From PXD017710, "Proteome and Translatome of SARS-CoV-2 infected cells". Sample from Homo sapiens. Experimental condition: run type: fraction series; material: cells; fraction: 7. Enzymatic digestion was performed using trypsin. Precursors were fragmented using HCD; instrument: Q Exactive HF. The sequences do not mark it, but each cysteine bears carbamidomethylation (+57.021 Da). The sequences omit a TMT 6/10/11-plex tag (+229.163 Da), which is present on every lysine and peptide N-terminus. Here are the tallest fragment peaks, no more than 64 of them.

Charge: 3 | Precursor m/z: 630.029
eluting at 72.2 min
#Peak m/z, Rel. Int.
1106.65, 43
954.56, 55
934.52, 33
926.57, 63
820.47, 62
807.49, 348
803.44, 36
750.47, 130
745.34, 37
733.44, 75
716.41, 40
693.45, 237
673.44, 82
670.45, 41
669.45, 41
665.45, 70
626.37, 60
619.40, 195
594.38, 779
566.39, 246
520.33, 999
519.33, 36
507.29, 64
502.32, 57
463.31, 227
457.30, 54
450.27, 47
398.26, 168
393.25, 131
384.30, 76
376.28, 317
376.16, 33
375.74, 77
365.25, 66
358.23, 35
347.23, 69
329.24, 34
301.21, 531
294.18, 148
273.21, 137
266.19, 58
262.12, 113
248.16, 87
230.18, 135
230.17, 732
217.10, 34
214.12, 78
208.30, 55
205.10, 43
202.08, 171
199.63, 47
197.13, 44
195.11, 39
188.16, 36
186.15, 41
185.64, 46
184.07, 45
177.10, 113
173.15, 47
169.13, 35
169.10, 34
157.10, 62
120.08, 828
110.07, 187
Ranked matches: {"APPVVGGFNSNVGSK": 0.99}
Modifications: only the fixed ones
Elemental formula: C79[13C]8H140N20[15N]2O24
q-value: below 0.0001
Source protein: D-glucuronyl C5-epimerase (GLCE, O94923)
Organism: Homo sapiens
Residues the ladder does not order: P3-V4
Peak identities:
376.28 → y1+
463.31 → y2+
520.33 → y3+
619.40 → y4+
733.44 → y5+
820.47 → y6+
934.52 → y7+
301.21 → b1+
398.26 → b2+
594.38 → b4+
693.45 → b5+
750.47 → b6+
807.49 → b7+
954.56 → b8+
502.32 → y3-H2O+
716.41 → y5-NH3+
803.44 → y6-NH3+
273.21 → a1+
566.39 → a4+
665.45 → a5+
926.57 → a8+
157.10 → int. VG
169.13 → int. PV-CO
177.10 → int. GF-CO
184.07 → int. NS-H2O
195.11 → int. PP
197.13 → int. PV
202.08 → int. NS
205.10 → int. GF
214.12 → int. NV
262.12 → int. FN
294.18 → int. PPV
376.16 → int. GGFN
393.25 → int. PPVV
450.27 → int. PPVVG
507.29 → int. PPVVGG
120.08 → immonium F
230.17 → tag ion